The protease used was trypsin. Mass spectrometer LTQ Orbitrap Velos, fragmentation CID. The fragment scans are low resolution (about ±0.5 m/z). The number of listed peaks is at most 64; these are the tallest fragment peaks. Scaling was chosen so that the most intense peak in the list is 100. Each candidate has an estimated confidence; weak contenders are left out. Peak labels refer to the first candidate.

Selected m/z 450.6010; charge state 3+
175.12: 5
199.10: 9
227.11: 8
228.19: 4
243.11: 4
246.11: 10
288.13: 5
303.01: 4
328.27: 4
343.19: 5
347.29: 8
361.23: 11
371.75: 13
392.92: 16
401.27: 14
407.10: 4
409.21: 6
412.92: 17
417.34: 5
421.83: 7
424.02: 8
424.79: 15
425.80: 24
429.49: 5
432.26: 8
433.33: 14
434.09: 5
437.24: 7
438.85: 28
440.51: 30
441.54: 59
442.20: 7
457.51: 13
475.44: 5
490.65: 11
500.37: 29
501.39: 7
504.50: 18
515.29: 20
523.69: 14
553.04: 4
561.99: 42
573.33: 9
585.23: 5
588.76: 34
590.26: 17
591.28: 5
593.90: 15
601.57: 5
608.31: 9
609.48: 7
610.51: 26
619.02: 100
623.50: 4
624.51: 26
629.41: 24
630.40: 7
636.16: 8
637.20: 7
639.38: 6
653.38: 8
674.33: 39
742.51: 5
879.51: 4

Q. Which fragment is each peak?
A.
y1	175.12
y2	288.13
y3	401.27
y4	500.37
y5	629.41
y6	742.51
y6^2	371.75
y7	879.51
y7^2	440.51
y8^2	504.50
y9^2	561.99
y10^2	619.02
b3	343.19
b5	608.31
b6^2	361.23
b7^2	425.80
b8^2	475.44
b10^2	588.76
b10^3	392.92
y4+i	501.39
y5+i	630.40

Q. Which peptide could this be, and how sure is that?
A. INDKHIEVIIR, 0.99